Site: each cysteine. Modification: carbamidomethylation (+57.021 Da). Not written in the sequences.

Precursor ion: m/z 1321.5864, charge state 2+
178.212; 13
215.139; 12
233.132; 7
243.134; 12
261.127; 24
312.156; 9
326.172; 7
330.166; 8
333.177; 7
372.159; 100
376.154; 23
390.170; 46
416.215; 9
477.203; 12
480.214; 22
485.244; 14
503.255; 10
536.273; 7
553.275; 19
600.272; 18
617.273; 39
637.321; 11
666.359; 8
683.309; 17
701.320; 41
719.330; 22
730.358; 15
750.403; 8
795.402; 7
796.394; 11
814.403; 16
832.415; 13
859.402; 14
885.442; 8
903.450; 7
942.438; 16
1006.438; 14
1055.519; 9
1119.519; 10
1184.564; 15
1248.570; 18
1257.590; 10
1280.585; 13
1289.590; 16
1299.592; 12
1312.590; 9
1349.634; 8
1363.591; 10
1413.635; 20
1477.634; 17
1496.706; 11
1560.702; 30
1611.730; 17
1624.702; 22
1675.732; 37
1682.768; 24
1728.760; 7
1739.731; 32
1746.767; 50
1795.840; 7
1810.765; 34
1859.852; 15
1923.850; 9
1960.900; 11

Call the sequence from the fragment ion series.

Precursor: m/z 1321.5864; charge: 2+; neutral mass: 2641.158 Da.

Here is the y series, read from the C-terminus and starting from water plus a proton (19.018):
y ion 333.177: +314.159 = possibly K + W (order not shown)
y ion 480.214: +147.037 = M(+15.99)
y ion 617.273: +137.059 = H
y ion 730.358: +113.085 = L/I
y ion 859.402: +129.044 = E
y ion 1006.438: +147.036 = M(+15.99)
y ion 1119.519: +113.081 = L/I
y ion 1248.570: +129.051 = E
y ion 1363.591: +115.021 = D
y ion 1477.634: +114.043 = N
y ion 1624.702: +147.068 = F
y ion 1739.731: +115.029 = D
y ion 1810.765: +71.034 = A
y ion 1923.850: +113.085 = L/I
Interval from the last y ion to the full peptide (MH+): 718.32 = an unread stretch

b ladder, read from the N-terminal end, beginning with a proton (1.007):
b2 243.134: +242.127 = possibly E + L/I, or K + N (order not shown)
b3 390.170: +147.036 = M(+15.99)
b4 503.255: +113.085 = L/I
b6 719.330: +216.075 = possibly D + T, or E + S (order not shown)
b7 832.415: +113.085 = L/I
b8 903.450: +71.035 = A

Combined: (242.127 Da)M[Oxidation]L(216.075 Da)LADFNDELM[Oxidation]ELHM[Oxidation](314.159 Da). These steps give only the mass of each gap. L is written for L/I.

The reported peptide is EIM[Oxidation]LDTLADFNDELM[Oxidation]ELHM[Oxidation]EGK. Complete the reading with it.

EI weighs 242.127, for the gap of 242.127.
DT weighs 216.075, for the gap of 216.075.
EGK weighs 314.159, for the gap of 314.159.
Total: 2641.160 Da calculated, 2641.158 Da from the precursor.

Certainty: 0.99
Explained peaks: y3 +EGK = 333.18, y4 +M[Oxidation] = 480.21, y5 +H = 617.27, y6 +L = 730.36, y7 +E = 859.40, y8 +M[Oxidation] = 1006.44, y9 +L = 1119.52, y10 +E = 1248.57, y11 +D = 1363.59, y12 +N = 1477.63, y13 +F = 1624.70, y14 +D = 1739.73, y15 +A = 1810.77, y16 +L = 1923.85, b2 +EI = 243.13, b3 +M[Oxidation] = 390.17, b4 +L = 503.26, b6 +DT = 719.33, b7 +L = 832.42, b8 +A = 903.45, y4-CH4SO = 416.22, y5-CH4SO = 553.28, y6-CH4SO = 666.36, y7-CH4SO = 795.40, y8-CH4SO = 942.44, y9-CH4SO = 1055.52, y10-CH4SO = 1184.56, y11-CH4SO = 1299.59, y12-CH4SO = 1413.64, y13-CH4SO = 1560.70, y14-CH4SO = 1675.73, y15-CH4SO = 1746.77, y16-CH4SO = 1859.85, y17-CH4SO = 1960.90, b3-CH4SO = 326.17, b3-H2O = 372.16, b4-H2O = 485.24, b5-H2O = 600.27, b6-H2O = 701.32, b7-H2O = 814.40, b8-H2O = 885.44, a2 = 215.14, parent-CH4SO^2 = 1289.59, parent-H2O^2 = 1312.59, int. IM[Oxidation]-CO = 233.13, int. IM[Oxidation] = 261.13, int. LDT-H2O = 312.16, int. LDT = 330.17, int. M[Oxidation]LD = 376.15, int. M[Oxidation]LDT = 477.20